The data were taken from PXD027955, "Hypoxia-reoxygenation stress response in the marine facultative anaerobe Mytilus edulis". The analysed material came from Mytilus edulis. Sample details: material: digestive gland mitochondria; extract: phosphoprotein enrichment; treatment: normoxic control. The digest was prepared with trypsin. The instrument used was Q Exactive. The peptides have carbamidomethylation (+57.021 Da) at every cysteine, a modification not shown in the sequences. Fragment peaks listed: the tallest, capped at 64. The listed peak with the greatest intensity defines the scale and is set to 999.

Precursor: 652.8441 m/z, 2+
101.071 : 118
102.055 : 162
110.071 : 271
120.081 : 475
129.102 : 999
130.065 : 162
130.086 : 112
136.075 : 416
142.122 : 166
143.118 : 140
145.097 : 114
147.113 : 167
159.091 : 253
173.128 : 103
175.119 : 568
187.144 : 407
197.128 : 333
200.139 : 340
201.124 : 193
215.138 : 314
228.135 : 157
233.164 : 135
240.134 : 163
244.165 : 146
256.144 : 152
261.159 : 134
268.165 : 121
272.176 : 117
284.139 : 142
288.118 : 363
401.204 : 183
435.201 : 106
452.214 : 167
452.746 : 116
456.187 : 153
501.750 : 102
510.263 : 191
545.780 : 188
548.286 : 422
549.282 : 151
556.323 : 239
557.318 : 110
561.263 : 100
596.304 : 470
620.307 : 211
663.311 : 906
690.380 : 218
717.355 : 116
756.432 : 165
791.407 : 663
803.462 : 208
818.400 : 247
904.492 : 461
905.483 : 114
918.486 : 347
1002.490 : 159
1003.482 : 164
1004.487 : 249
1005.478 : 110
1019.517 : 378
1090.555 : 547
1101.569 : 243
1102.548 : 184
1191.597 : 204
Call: ITADLKDIMER
Match probability: 0.90
PTMs: none
Calculated monoisotopic mass: 1303.6806 Da
Explained intensity: 46%
Backbone bonds with an ion: 9 of 10
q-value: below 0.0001
Protein match: MFN2 (MEDL_27245, A0A8S3RX23)
Protein positions: 369-379
Organism: Mytilus edulis
Fragment ions: 102.055 imm E; 175.119 y1; 187.144 a2; 197.128 b2-18; 215.138 b2; 268.165 b3-18; 288.118 TAD internal; 401.204 b4; 435.201 y3; 452.746 y7(2+); 501.750 y8-17(2+); 510.263 y8(2+); 545.780 y9(2+); 548.286 y4; 596.304 y10(2+); 663.311 y5; 791.407 y6; 904.492 y7; 1002.490 y8-17; 1019.517 y8; 1090.555 y9; 1191.597 y10